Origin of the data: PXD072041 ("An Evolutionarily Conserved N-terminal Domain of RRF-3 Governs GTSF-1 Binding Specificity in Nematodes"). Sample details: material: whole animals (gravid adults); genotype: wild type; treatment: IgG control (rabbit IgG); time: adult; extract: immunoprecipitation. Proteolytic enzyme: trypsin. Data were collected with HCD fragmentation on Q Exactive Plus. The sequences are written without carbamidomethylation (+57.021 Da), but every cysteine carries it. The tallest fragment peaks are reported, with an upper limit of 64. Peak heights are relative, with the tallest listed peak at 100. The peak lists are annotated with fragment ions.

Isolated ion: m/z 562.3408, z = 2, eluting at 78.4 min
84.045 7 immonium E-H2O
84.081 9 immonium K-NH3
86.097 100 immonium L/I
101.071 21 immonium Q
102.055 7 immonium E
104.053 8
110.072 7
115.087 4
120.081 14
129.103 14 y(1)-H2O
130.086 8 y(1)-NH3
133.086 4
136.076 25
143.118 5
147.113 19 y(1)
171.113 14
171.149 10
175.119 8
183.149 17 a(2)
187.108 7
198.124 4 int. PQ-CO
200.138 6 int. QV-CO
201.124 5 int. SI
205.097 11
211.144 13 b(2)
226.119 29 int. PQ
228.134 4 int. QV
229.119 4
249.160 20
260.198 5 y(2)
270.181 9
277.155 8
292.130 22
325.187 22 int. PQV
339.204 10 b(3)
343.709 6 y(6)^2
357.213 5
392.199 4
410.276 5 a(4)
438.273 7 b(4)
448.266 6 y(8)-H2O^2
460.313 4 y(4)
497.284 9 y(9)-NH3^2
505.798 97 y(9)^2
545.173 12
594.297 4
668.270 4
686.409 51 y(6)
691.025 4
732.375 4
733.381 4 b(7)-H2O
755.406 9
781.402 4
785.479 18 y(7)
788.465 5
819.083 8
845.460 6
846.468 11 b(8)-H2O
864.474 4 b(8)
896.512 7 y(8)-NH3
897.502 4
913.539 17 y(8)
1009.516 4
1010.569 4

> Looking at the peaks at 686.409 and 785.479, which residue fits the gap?
Subtraction gives 99.070, which matches the residue mass of valine (V) (99.068).

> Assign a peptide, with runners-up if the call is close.
1. LPQVPESILK 0.99

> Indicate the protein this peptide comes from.
Large ribosomal subunit protein uL30 (WBGene00094465, A0A2A6BUE6, Pristionchus pacificus), residues 7 to 16.

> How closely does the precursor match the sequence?
m/z calculated: 562.3397. Resulting error: +1.9 ppm.

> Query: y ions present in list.
y1, y2, y4, y6, y7, y8 and y9.

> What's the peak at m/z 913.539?
m/z 913.539 is due to y(8), that is, the last 8 residues (QVPESILK), charge 1+.